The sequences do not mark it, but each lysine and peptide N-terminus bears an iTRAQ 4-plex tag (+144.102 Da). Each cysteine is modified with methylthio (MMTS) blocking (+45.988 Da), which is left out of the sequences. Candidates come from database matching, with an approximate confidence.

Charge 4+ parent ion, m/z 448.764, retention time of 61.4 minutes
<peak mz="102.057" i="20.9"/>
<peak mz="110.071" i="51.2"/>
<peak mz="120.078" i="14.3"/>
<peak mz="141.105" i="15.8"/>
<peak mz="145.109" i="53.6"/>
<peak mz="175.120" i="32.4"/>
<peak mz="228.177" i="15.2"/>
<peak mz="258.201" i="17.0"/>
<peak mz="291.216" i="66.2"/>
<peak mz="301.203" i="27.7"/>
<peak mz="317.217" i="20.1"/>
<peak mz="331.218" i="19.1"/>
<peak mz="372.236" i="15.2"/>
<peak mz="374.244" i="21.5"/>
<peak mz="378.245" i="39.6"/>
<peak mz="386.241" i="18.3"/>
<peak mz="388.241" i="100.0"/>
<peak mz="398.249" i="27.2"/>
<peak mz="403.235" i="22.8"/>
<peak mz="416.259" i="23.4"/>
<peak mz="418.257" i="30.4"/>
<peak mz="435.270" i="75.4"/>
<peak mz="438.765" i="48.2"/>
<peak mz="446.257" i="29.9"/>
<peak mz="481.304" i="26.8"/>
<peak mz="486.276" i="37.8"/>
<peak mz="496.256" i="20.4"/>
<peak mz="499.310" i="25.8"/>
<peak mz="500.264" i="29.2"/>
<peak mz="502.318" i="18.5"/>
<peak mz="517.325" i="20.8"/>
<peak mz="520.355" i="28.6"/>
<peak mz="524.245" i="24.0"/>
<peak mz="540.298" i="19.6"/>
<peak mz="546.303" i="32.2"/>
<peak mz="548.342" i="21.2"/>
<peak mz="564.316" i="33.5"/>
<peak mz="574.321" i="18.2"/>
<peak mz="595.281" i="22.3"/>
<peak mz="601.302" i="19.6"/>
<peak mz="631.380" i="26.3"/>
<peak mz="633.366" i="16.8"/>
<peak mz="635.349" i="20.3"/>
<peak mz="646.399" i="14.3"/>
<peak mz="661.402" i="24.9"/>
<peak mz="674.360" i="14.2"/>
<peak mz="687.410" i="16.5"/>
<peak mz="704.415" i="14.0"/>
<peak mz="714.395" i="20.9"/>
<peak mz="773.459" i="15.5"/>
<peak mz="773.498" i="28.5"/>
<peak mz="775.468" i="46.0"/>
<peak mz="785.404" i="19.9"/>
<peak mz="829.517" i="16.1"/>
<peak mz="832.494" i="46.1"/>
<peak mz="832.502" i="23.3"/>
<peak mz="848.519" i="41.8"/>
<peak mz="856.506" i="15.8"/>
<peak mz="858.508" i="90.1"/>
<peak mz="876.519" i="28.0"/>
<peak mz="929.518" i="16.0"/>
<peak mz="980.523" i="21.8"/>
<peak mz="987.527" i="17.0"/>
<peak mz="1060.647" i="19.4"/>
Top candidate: MKLNTIAPAEGSK (secure, 99%)
Modified residues: only the fixed ones | Formula: C70[13C]9H138N19[15N]3O22S | Calculated monoisotopic mass: 1791.0290 Da | Intensity explained: 41% | Bond coverage: 10 of 12 | Protein's organism: Acidithiobacillus ferrooxidans | Observed mass: 1791.027 Da
Fragment assignments: {"145.109": "whole tag", "291.216": "y1", "331.218": "b3 2+", "378.245": "y2", "388.241": "b4 2+", "435.270": "y3", "438.765": "b5 2+", "520.355": "a2", "546.303": "y4-H2O", "548.342": "b2", "564.316": "y4", "635.349": "y5", "714.395": "y6-H2O", "775.468": "b4", "858.508": "b5-H2O", "876.519": "b5", "1060.647": "b7"}

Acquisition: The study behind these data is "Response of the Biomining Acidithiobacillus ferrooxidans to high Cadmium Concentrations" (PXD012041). This sample is of Acidithiobacillus ferrooxidans ATCC 53993 origin. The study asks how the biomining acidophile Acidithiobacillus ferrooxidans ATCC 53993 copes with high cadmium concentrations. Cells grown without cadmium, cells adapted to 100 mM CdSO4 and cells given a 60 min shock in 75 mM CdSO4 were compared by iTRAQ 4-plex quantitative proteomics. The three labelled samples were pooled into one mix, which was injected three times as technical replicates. Recorded for this sample: strain: ATCC 53993; material: cells; itraq mix: control (114), adapted to 100 mM CdSO4 (115), 60 min shock in 75 mM CdSO4 (116). The digest was prepared with trypsin. Tandem mass spectra were obtained on TripleTOF 5600.